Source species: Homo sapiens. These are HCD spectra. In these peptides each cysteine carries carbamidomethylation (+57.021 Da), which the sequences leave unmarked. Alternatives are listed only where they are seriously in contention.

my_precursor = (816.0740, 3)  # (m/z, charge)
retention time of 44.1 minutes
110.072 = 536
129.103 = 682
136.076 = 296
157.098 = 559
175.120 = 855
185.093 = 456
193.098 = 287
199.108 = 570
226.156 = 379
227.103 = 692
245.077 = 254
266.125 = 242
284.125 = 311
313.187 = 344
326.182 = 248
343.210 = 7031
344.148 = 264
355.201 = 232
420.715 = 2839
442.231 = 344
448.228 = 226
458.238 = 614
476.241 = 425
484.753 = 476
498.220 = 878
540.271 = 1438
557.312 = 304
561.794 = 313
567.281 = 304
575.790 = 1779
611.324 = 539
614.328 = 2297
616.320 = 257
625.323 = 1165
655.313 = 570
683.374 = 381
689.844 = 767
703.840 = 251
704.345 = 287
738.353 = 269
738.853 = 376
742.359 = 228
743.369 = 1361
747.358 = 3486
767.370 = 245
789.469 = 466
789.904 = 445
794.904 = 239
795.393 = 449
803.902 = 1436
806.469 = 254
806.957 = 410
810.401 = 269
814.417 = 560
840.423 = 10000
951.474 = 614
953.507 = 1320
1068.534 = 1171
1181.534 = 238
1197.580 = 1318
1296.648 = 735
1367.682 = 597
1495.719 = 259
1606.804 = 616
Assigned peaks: 175.12 (y1), 343.21 (y3), 458.24 (y4), 557.31 (y5), 614.33 (y6), 743.37 (y7), 840.42 (y8), 420.72 (y8++), 953.51 (y9), 1068.53 (y10), 1197.58 (y11), 1296.65 (y12), 1367.68 (y13), 1495.72 (y14), 575.79 (b9++), 625.32 (b10++), 689.84 (b11++), 747.36 (b12++), 1606.80 (b13), 803.90 (b13++), 326.18 (y3-NH3), 567.28 (b9-NH3++), 616.32 (b10-H2O++), 738.35 (b12-H2O++), 738.85 (b12-NH3++), 794.90 (b13-H2O++), 795.39 (b13-NH3++), 810.40 (parent-NH3+++), 129.10 (internal GV-CO), 157.10 (internal GV), 199.11 (internal PE-CO), 227.10 (internal PE), 245.08 (internal ED), 266.13 (internal HQ), 284.13 (internal PEG), 344.15 (internal VED), 498.22 (internal PEGVD), 110.07 (Imm-H)
Peptide call: RREQLMHQAVEDLPEGVDPAR
Assignment confidence: strong
Elemental formula: C102H168N34O34S | Theoretical neutral mass: 2445.2183 Da | Error: -7.4 ppm | Matched intensity: 82% | Cleavages seen: 13 of 20 | From protein: Villin-like protein (VILL, O15195) | Neutral mass: 2445.200 Da | Residues the ladder does not order: R1-H7, P19-A20